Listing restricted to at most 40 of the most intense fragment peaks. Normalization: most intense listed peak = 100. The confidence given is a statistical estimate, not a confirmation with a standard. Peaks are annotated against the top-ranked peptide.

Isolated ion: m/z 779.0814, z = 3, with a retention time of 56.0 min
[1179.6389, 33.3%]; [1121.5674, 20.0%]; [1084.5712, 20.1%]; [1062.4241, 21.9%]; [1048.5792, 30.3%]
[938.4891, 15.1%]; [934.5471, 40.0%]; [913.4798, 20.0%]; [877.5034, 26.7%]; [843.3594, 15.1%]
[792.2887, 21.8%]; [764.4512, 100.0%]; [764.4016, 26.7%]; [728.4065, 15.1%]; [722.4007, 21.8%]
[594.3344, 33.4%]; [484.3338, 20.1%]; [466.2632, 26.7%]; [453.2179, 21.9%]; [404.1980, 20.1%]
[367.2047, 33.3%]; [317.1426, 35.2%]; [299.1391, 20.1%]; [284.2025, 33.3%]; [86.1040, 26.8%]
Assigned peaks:
367.2047  y3
764.4512  y7
877.5034  y8
934.5471  y9
1048.5792  y10
1179.6389  y11
284.2025  b3
Suggested sequence: IGLISSQTNNGAMNGIGVQIGYK
Probability correct: 55%
Other candidates: IGIISSQTNNGAMNGIGVQIGYK (30%)
I/L variants: identical fragment masses.
Precursor neutral mass: 2334.222 Da

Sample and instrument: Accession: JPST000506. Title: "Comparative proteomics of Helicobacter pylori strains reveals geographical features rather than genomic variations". Conditions of this sample: organism: Helicobacter pylori. Proteolysis: trypsin.